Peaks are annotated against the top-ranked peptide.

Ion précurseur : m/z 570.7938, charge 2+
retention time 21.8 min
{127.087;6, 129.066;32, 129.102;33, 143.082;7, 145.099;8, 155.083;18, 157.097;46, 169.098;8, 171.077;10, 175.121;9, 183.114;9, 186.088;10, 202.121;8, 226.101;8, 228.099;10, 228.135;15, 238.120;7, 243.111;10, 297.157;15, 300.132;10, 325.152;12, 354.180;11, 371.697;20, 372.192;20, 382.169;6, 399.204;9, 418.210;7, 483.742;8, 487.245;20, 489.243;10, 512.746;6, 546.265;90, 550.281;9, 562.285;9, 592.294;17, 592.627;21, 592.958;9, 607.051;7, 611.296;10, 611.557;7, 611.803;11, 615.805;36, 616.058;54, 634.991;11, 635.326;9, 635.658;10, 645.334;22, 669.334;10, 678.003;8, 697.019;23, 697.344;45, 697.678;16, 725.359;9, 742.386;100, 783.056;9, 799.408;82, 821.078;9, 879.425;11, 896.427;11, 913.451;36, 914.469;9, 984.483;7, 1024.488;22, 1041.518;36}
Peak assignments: int GP-CO 127.087; int GA 129.066; a2 129.102; int GP 155.083; b2 157.097; int AN 186.088; b3 228.135; int GAN 243.111; int GANG 300.132; b4-NH3 325.152; y8(2+) 371.697; b5-NH3 382.169; b5 399.204; y4 418.210; y11-H2O(2+) 483.742; y5 489.243; y12-NH3(2+) 512.746; y6 546.265; precursor-NH3(2+) 562.285; y7 645.334; y8-NH3 725.359; y8 742.386; y9 799.408; y10-NH3 896.427; y10 913.451; y11 984.483; y12-NH3 1024.488; y12 1041.518
Shortlist:
1. VGANGPVGARGAD 99%
Chemical formula: C46H77N17O17
Calculated monoisotopic mass: 1139.5683 Da
Precursor error: +4.1 ppm
Intensity explained: 58%
Cleavages seen: 9 of 12
Species: Pogona vitticeps
Order not fixed by the main ion series: R10-D13

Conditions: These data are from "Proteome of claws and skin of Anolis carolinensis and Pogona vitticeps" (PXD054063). Species listed for the study: Anolis carolinensis and Pogona vitticeps. Tissue lysed in urea/thiourea/CHAPSO/DTT at 70 °C, homogenized, reduced, alkylated, SP3 bead cleanup, trypsin/LysC digestion, SPE; nano-LC Ultimate 3000 with Orbitrap Exploris 480 and FAIMS. Experimental condition: material: back skin. Digestion protease: trypsin. Precursors were fragmented using HCD; instrument: Orbitrap Exploris 480.